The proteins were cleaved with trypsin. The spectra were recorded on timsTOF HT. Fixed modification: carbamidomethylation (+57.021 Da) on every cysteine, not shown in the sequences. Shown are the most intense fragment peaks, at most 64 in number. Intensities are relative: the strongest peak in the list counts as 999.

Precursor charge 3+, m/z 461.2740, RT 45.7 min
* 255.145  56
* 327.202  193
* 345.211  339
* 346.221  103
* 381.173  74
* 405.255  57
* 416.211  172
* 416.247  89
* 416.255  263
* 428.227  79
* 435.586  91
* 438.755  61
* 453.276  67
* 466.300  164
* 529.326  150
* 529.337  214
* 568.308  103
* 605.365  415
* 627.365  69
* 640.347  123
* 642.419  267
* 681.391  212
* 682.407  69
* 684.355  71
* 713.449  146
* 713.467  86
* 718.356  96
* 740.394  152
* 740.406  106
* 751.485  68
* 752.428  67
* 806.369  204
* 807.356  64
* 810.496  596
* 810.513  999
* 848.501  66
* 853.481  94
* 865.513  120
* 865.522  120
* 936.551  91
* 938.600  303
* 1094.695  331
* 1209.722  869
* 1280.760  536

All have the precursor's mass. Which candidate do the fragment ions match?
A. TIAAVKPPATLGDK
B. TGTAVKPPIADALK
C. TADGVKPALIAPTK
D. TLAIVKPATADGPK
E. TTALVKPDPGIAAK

TADGVKPALIAPTK, option C.

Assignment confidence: 99%
Identified fragments:
| m/z | ion |
|---|---|
| 327.202 | y3-H2O |
| 345.211 | y3 |
| 416.247 | y4 |
| 466.300 | int. PALIA |
| 529.337 | y5 |
| 605.365 | y12 2+ |
| 642.419 | y6 |
| 713.449 | y7 |
| 740.394 | b8 |
| 810.513 | y8 |
| 853.481 | b9 |
| 938.600 | y9 |
| 1094.695 | y11 |
| 1209.722 | y12 |
| 1280.760 | y13 |